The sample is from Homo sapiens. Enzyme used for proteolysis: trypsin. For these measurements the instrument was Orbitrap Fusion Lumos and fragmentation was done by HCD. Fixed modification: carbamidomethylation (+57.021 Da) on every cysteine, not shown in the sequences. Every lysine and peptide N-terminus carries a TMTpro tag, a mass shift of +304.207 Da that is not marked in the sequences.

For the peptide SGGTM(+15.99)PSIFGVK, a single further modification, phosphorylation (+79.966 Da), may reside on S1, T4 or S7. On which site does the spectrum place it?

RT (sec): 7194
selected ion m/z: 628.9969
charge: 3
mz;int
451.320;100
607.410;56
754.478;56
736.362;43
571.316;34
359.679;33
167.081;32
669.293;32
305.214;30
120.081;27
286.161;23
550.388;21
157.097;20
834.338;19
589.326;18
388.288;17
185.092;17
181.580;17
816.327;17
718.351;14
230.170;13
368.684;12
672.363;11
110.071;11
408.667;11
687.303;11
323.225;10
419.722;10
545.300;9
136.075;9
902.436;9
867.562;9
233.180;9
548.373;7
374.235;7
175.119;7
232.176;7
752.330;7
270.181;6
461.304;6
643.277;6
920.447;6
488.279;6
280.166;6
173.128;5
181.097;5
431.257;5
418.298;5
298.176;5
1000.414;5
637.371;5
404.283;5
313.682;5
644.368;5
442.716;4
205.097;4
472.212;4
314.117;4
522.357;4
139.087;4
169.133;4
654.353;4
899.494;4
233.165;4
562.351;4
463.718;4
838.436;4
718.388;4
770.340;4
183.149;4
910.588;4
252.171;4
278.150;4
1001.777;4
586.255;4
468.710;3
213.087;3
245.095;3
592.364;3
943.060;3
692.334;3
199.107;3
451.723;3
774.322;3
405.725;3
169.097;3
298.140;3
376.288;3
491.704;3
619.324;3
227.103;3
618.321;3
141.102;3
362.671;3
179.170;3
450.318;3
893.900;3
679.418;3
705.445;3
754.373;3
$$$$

Localization to S1 is in line with b1 at 472.212 and b3 at 586.255; localization to T4 is not. b1 at 472.212, b4 at 687.303 and b5 at 834.338 can be matched with the modification on S1, but not with it on S7. Position of the modification: S1. Written out: S(+79.97)GGTM(+15.99)PSIFGVK.

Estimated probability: 99%
Fragment matches: y1 451.320; y3 607.410; y4 754.478; b5-H3PO4 736.362; internal PS-H2O 167.081; b4-H2O 669.293; whole tag 305.214; imm. F 120.081; y2 550.388; internal GV 157.097; b5 834.338; b4-H3PO4 589.326; internal PS 185.092; b5-H2O 816.327; b4 687.303; y5 867.562; b7-H3PO4 920.447; b3-H3PO4 488.279; internal PSI-H2O 280.166; b2-H3PO4 431.257; internal PSI 298.176; b7-H2O 1000.414; internal FG 205.097; b1 472.212; b5-CH4SO 770.340; b3 586.255; internal M(+15.99)P 245.095